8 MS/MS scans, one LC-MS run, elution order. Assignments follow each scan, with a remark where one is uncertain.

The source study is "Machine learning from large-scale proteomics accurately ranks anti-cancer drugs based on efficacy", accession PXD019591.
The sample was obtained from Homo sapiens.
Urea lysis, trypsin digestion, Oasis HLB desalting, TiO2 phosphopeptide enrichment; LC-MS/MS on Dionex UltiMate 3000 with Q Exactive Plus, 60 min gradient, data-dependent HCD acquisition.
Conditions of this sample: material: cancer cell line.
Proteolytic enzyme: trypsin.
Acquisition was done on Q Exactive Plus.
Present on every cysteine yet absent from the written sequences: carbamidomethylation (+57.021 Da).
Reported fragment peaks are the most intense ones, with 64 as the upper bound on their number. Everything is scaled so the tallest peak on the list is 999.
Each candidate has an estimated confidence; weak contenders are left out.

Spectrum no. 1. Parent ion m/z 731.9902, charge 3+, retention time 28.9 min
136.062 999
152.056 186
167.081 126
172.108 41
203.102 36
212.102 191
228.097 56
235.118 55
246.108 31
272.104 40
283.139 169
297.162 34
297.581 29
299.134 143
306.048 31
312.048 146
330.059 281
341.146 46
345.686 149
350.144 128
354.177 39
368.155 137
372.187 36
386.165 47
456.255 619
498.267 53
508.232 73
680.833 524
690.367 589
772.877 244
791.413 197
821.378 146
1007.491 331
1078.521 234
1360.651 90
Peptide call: PNSSPS(+79.97)PSPGQASETPHPRPS
Assignment confidence: probable
Other contenders: PNSS(+79.97)PSPSPGQASETPHPRPS [unlikely]
Formula: C88H137N28O36P | Protein: Sulfotransferase 2B1 (SULT2B1, O00204) | Order not fixed by the main ion series: P1-N2, P5-S6, P7-S8, P9-Q11, S13-E14, P18-R19, P20-S21
Marked peaks under the best match:
136.062 999 n/a
152.056 186 n/a
167.081 126 n/a
172.108 41 n/a
203.102 36 y2
212.102 191 b2
228.097 56 n/a
235.118 55 internal-PH
246.108 31 n/a
272.104 40 n/a
283.139 169 internal-PGQ
297.162 34 y5^2
297.581 29 n/a
299.134 143 b3
306.048 31 n/a
312.048 146 n/a
330.059 281 n/a
341.146 46 n/a
345.686 149 y6^2
350.144 128 n/a
354.177 39 internal-PGQA
368.155 137 b4-H2O
372.187 36 n/a
386.165 47 b4
456.255 619 y4
498.267 53 n/a
508.232 73 n/a
680.833 524 y13^2
690.367 589 y6
772.877 244 y15^2
791.413 197 y7
821.378 146 n/a
1007.491 331 y9
1078.521 234 y10
1360.651 90 y13

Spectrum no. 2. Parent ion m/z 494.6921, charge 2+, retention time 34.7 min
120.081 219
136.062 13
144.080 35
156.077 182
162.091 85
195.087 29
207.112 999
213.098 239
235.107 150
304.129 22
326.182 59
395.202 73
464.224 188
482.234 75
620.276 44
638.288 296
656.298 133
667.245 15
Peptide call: SFSSSS(+79.97)IGH
Assignment confidence: probable
Other contenders: SFSSS(+79.97)SIGH [unlikely]
Formula: C38H58N11O18P | Protein: Desmoplakin (DSP, P15924) | Order not fixed by the main ion series: S1-F2, S4-S6
Marked peaks under the best match:
120.081 219 imm F
136.062 13 n/a
144.080 35 n/a
156.077 182 y1
162.091 85 n/a
195.087 29 y2-H2O
207.112 999 a2
213.098 239 y2
235.107 150 b2
304.129 22 b3-H2O
326.182 59 y3
395.202 73 y4-H3PO4
464.224 188 n/a
482.234 75 y5-H3PO4
620.276 44 n/a
638.288 296 n/a
656.298 133 y7-H3PO4
667.245 15 y6

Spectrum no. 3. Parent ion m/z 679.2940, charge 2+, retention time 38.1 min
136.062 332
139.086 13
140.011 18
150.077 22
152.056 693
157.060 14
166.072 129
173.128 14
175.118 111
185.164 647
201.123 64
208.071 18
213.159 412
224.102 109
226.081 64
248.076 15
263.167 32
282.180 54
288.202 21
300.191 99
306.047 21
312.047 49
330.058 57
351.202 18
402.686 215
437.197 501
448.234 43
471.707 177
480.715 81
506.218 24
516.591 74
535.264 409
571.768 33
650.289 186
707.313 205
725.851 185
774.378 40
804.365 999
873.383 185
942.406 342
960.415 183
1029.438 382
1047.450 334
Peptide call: VLSSS(+79.97)PGDSCLR
Assignment confidence: confident
Other contenders: n/a
Formula: C51H89N16O23PS | Protein: Pumilio homolog 1 (PUM1, Q14671) | Order not fixed by the main ion series: V1-L2, S4-S5
Marked peaks:
136.062 332 n/a
139.086 13 n/a
140.011 18 n/a
150.077 22 n/a
152.056 693 n/a
157.060 14 n/a
166.072 129 n/a
173.128 14 internal-LS-CO
175.118 111 y1
185.164 647 a2
201.123 64 internal-LS
208.071 18 n/a
213.159 412 b2
224.102 109 n/a
226.081 64 n/a
248.076 15 n/a
263.167 32 n/a
282.180 54 b3-H2O
288.202 21 y2
300.191 99 b3
306.047 21 n/a
312.047 49 n/a
330.058 57 n/a
351.202 18 n/a
402.686 215 y7^2
437.197 501 y8-H3PO4^2
448.234 43 y3
471.707 177 n/a
480.715 81 y9-H3PO4^2
506.218 24 n/a
516.591 74 n/a
535.264 409 y4
571.768 33 n/a
650.289 186 y5
707.313 205 y6
725.851 185 n/a
774.378 40 n/a
804.365 999 y7
873.383 185 y8-H3PO4
942.406 342 n/a
960.415 183 y9-H3PO4
1029.438 382 n/a
1047.450 334 y10-H3PO4

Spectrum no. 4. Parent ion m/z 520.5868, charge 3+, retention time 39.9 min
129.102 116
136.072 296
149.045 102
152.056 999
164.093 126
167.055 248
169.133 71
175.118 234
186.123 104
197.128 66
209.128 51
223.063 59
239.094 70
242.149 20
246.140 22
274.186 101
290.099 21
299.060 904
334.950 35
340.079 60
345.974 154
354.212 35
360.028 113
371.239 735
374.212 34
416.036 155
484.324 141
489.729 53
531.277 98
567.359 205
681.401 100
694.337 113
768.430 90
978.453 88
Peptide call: KLSDSYSNT(+79.97)LPVR
Assignment confidence: probable
Other contenders: KLSDSYS(+79.97)NTLPVR [unlikely]
Formula: C64H107N18O25P | Protein: BAR/IMD domain-containing adapter protein 2 (BAIAP2, Q9UQB8) | Order not fixed by the main ion series: K1-S5, S7-T9
Marked peaks under the best match:
129.102 116 n/a
136.072 296 n/a
149.045 102 n/a
152.056 999 n/a
164.093 126 n/a
167.055 248 n/a
169.133 71 n/a
175.118 234 y1
186.123 104 y3^2
197.128 66 n/a
209.128 51 n/a
223.063 59 n/a
239.094 70 n/a
242.149 20 n/a
246.140 22 n/a
274.186 101 y2
290.099 21 internal-SDS
299.060 904 n/a
334.950 35 n/a
340.079 60 n/a
345.974 154 n/a
354.212 35 y3-NH3
360.028 113 n/a
371.239 735 y3
374.212 34 n/a
416.036 155 n/a
484.324 141 y4
489.729 53 b9-H3PO4^2
531.277 98 b5
567.359 205 y5-H3PO4
681.401 100 y6-H3PO4
694.337 113 b6
768.430 90 y7-H3PO4
978.453 88 b9-H3PO4

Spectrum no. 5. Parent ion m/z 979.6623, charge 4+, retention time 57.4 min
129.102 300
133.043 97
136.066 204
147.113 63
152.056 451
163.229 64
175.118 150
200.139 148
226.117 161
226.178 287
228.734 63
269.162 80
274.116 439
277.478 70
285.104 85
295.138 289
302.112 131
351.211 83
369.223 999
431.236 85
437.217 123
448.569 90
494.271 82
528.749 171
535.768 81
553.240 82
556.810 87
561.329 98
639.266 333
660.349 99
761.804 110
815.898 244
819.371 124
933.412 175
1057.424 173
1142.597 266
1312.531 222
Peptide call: AKS(+79.97)PQPPVEEEDEHFDDTVVCLDTYNCDLHFK as its M+1 isotope
Assignment confidence: probable
Other contenders: n/a
Formula: C166H245N42O62PS2 | Protein: Heterogeneous nuclear ribonucleoprotein U (HNRNPU, Q00839) | Order not fixed by the main ion series: A1-K2, S3-D16, D17-L22, D23-Y25, C27-L29, H30-F31
Marked peaks:
129.102 300 y1-H2O
133.043 97 imm C(cam)
136.066 204 n/a
147.113 63 y1
152.056 451 n/a
163.229 64 n/a
175.118 150 n/a
200.139 148 b2
226.117 161 n/a
226.178 287 n/a
228.734 63 n/a
269.162 80 b3-H3PO4
274.116 439 n/a
277.478 70 n/a
285.104 85 n/a
295.138 289 n/a
302.112 131 n/a
351.211 83 n/a
369.223 999 n/a
431.236 85 y3
437.217 123 n/a
448.569 90 n/a
494.271 82 b5-H3PO4
528.749 171 n/a
535.768 81 n/a
553.240 82 n/a
556.810 87 n/a
561.329 98 n/a
639.266 333 b16^3
660.349 99 n/a
761.804 110 n/a
815.898 244 n/a
819.371 124 y6
933.412 175 y7
1057.424 173 b18-H2O^2
1142.597 266 n/a
1312.531 222 y10

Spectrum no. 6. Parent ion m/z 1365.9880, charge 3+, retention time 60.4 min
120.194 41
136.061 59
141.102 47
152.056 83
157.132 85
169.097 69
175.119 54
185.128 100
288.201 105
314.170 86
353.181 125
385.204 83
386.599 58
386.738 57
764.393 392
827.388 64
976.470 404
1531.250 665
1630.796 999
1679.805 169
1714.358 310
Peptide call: LAEAPSPAPTPSPTPVEDLGPQTSTSPGRLS(+79.97)PDFAEELR as its M+1 isotope
Assignment confidence: unlikely
Other contenders: LAEAPSPAPTPSPTPVEDLGPQTSTS(+79.97)PGRLSPDFAEELR as its M+1 isotope [unlikely]; LAEAPSPAPTPS(+79.97)PTPVEDLGPQTSTSPGRLSPDFAEELR as its M+1 isotope [unlikely]
Marked peaks under the best match:
120.194 41 n/a
136.061 59 n/a
141.102 47 internal-AP-CO
152.056 83 n/a
157.132 85 a2
169.097 69 internal-AP
175.119 54 y1
185.128 100 b2
288.201 105 y2
314.170 86 b3
353.181 125 internal-APSP
385.204 83 b4
386.599 58 n/a
386.738 57 n/a
764.393 392 y6
827.388 64 y14^2
976.470 404 y8
1531.250 665 n/a
1630.796 999 y31-H3PO4^2
1679.805 169 y31^2
1714.358 310 n/a

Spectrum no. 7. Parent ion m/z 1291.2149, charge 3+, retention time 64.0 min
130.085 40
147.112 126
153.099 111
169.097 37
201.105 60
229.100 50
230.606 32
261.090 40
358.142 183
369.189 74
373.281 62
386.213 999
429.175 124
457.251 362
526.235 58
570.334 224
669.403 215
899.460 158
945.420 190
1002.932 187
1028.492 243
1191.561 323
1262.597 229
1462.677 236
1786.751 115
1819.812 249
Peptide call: LASYLS(+79.97)GCHGEDGGDDGLPAPMEAEAYEDDVLAPGGR
Assignment confidence: possible
Other contenders: LAS(+79.97)YLSGCHGEDGGDDGLPAPMEAEAYEDDVLAPGGR [possible]
Protein: Protein FAM83H (FAM83H, Q6ZRV2)
Marked peaks under the best match:
130.085 40 n/a
147.112 126 n/a
153.099 111 n/a
169.097 37 internal-PA
201.105 60 internal-PM-CO
229.100 50 internal-PM
230.606 32 n/a
261.090 40 internal-ME
358.142 183 internal-PME
369.189 74 y4-NH3
373.281 62 n/a
386.213 999 y4
429.175 124 n/a
457.251 362 y5
526.235 58 internal-PAPME
570.334 224 y6
669.403 215 y7
899.460 158 y9
945.420 190 n/a
1002.932 187 n/a
1028.492 243 y10
1191.561 323 y11
1262.597 229 y12
1462.677 236 y14
1786.751 115 n/a
1819.812 249 y17

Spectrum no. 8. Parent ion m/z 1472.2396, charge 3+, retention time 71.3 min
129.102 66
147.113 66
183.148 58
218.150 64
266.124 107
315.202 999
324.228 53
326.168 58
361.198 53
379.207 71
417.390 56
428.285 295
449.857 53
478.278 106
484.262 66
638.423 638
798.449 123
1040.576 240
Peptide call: HQIVTMS(+79.97)NDVSEEES(+79.97)EEEEEDS(+79.97)DEEEVELCPILPAK
Assignment confidence: unlikely
Other contenders: HQIVTMS(+79.97)NDVS(+79.97)EEESEEEEEDS(+79.97)DEEEVELCPILPAK [unlikely]; HQIVTMS(+79.97)NDVS(+79.97)EEES(+79.97)EEEEEDSDEEEVELCPILPAK [unlikely]; HQIVTMSNDVS(+79.97)EEES(+79.97)EEEEEDS(+79.97)DEEEVELCPILPAK [unlikely]
Marked peaks under the best match:
129.102 66 y1-H2O
147.113 66 y1
183.148 58 n/a
218.150 64 y2
266.124 107 b2
315.202 999 y3
324.228 53 internal-PIL
326.168 58 n/a
361.198 53 b3-H2O
379.207 71 b3
417.390 56 n/a
428.285 295 y4
449.857 53 n/a
478.278 106 b4
484.262 66 n/a
638.423 638 y6
798.449 123 y7
1040.576 240 y9